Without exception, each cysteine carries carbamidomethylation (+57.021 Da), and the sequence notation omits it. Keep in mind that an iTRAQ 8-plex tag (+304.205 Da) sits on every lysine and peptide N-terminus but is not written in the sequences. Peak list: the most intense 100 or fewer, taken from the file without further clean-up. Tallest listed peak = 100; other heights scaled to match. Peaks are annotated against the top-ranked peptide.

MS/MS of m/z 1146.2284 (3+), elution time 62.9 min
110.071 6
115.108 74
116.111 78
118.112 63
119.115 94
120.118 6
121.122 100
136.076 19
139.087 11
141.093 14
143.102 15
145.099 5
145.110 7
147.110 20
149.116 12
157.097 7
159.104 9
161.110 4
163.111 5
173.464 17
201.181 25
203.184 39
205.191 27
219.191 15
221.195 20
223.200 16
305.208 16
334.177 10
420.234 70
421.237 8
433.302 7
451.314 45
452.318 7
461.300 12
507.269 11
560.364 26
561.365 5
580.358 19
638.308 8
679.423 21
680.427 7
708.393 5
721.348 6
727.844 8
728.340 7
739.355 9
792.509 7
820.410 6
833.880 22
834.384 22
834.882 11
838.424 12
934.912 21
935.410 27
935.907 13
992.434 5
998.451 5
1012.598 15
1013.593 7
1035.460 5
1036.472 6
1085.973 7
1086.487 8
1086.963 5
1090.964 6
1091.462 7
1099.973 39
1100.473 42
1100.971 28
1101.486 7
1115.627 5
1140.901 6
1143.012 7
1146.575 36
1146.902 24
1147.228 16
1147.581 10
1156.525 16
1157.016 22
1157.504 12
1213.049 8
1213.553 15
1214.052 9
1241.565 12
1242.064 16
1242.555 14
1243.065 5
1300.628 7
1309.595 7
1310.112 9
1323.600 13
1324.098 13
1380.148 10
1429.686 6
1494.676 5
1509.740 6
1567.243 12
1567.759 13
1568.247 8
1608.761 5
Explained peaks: 451.314 y1 +K; 580.358 y2 +E; 679.423 y3 +V; 792.509 y4 +I; 1012.598 y6 +GY; 420.234 b1 +D; 507.269 b2 +S; 638.308 b3 +M; 739.355 b4 +T; 838.424 b5 +V; 998.451 b6 +C; 727.844 b9^2 +WNR; 833.880 b11^2 +PD; 934.912 b13^2 +SD; 1035.460 b16^2 +GGS; 1099.973 b17^2 +E; 1156.525 b18^2 +I; 1213.049 b19^2 +I; 1241.565 b20^2 +G; 433.302 y1-18; 721.348 b4-18; 820.410 b5-18; 1090.964 b17-18^2; 334.177 int IGY; 136.076 Y immonium; 115.108 reporter ion; 116.111 reporter ion; 118.112 reporter ion; 119.115 reporter ion; 120.118 reporter ion; 121.122 reporter ion; 421.237 b1+i; 452.318 y1+i; 680.427 y3+i; 728.340 b9^2+i; 834.384 b11^2+i; 834.882 b11^2+2i; 935.410 b13^2+i; 935.907 b13^2+2i; 1013.593 y6+i; 1091.462 b17-18^2+i; 1100.473 b17^2+i; 1100.971 b17^2+2i; 1213.553 b19^2+i; 1214.052 b19^2+2i; 1242.064 b20^2+i; 1242.555 b20^2+2i; 1243.065 b20^2+3i
Interpretation: DSMTVCWNRPDSDGGSEIIGYIVEK, probability 99%
Mass error: -7.7 ppm | Bonds covered: 18 of 24

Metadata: The biological material was derived from Sus scrofa domesticus. Recorded for this sample: run type: fraction series; strain: Duroc x Landrace x Large White crossbred; material: longissimus dorsi skeletal muscle; multiplexed diets: control (1.31% lysine), lysine deficiency (0.83% lysine), lysine rescue, pooled reference; fraction: 14. Enzyme: trypsin. The instrument was Orbitrap Fusion, and the fragmentation method was HCD.